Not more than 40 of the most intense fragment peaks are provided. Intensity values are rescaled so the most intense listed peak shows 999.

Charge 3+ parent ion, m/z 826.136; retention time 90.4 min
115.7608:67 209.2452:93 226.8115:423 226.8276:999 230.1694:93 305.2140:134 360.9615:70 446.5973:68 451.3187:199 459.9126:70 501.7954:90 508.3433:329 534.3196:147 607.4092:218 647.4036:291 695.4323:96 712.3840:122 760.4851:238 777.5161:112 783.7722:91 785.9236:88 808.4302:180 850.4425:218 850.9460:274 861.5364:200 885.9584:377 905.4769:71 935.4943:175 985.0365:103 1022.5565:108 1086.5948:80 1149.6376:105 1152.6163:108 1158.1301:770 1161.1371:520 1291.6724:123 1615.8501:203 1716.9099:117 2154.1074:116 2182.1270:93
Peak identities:
m/z 451.3187: y1
m/z 508.3433: y2
m/z 607.4092: y3
m/z 777.5161: y5
m/z 1291.6724: y9
m/z 1615.8501: y12
m/z 808.4302: y12^2
m/z 1716.9099: y13
m/z 1022.5565: y16^2
m/z 534.3196: b3
m/z 647.4036: b4
m/z 760.4851: b5
m/z 861.5364: b6
m/z 850.4425: y13-17^2
m/z 305.2140: whole tag
m/z 850.9460: y13-17^2 13C
Top candidate: [TMTpro]-GATLLTPNLSEFEAVVGK[TMTpro] plus a sodium ion in place of a proton (+21.982 Da), site not determined
Probability correct: 90%
Competing matches: none

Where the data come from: The peptides come from proteins digested with trypsin. Acquisition instrument: Orbitrap Fusion Lumos.